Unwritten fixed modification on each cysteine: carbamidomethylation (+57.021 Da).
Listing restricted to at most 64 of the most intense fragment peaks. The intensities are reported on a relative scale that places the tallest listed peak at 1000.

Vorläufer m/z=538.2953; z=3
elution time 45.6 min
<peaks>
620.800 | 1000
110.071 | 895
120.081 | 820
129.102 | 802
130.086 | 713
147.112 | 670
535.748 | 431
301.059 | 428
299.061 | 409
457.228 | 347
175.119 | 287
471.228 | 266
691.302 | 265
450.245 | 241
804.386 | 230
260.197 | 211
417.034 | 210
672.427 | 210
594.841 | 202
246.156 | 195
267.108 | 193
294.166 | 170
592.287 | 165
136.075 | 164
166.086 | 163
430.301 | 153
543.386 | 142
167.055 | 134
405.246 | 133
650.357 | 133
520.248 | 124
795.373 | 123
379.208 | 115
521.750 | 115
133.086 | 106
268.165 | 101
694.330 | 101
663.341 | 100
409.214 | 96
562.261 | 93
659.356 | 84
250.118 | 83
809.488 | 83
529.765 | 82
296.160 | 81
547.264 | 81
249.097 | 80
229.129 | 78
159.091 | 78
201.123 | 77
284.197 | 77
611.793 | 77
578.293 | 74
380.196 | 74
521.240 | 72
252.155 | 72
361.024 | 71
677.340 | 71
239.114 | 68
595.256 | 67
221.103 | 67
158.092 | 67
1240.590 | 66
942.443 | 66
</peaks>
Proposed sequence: [Gln->pyro-Glu]-QAIEHELHELGLLK
Estimated probability: 99%
Modifications: cyclisation to pyroglutamate on the N-terminus
Molecular formula: C73H117N19O22
Matched intensity: 58%
Backbone bonds with an ion: 11 of 13
Fragment ions: 147.112 y1 | 260.197 y2 | 430.301 y4 | 543.386 y5 | 672.427 y6 | 809.488 y7 | 405.246 y7++ | 594.841 y10++ | 659.356 y11++ | 296.160 b3 | 562.261 b5 | 691.302 b6 | 804.386 b7 | 471.228 b8++ | 535.748 b9++ | 592.287 b10++ | 1240.590 b11 | 620.800 b11++ | 677.340 b12++ | 129.102 y1-H2O | 130.086 y1-NH3 | 650.357 y11-H2O++ | 611.793 b11-H2O++ | 268.165 a3 | 239.114 int EH-CO | 249.097 int EH-H2O | 267.108 int EH | 284.197 int LGL | 110.071 Imm-H

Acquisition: organism=Homo sapiens. MS/MS fragmentation: HCD.